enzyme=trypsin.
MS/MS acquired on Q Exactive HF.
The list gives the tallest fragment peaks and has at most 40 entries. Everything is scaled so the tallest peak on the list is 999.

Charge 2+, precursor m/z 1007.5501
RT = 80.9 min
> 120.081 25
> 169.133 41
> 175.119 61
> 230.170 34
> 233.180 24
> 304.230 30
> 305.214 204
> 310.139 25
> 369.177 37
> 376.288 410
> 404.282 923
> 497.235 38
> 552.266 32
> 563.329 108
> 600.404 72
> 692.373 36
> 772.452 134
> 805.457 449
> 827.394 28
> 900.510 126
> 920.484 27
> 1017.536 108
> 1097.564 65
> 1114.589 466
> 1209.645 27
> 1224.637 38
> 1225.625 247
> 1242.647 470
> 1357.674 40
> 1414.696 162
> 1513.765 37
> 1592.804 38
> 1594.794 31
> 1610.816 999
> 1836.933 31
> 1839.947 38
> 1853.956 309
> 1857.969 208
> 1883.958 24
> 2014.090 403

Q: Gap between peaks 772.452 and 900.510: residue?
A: Subtraction gives 128.058, which matches the residue mass of glutamine (Q) (128.059).

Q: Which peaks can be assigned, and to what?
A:
175.119: y1 +R
563.329: y4 +FQI
692.373: y5 +E
805.457: y6 +I
920.484: y7 +D
1017.536: y8 +P
1114.589: y9 +P
1242.647: y10 +Q
1357.674: y11 +D
1414.696: y12 +G
1513.765: y13 +V
1610.816: y14 +P
404.282: b1 +[TMTpro]-V
600.404: b3 +PV
772.452: b5 +GD
900.510: b6 +Q
1209.645: b9 +PPD
1097.564: y9-NH3
1224.637: y10-H2O
1225.625: y10-NH3
1592.804: y14-H2O
376.288: a1
2014.090: prec
310.139: internal PPD
369.177: internal PVGD
497.235: internal PVGDQ
552.266: internal PPDIE
120.081: immonium F
305.214: intact tag

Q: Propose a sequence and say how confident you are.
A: [TMTpro]-VPVGDQPPDIEFQIR, probability 99%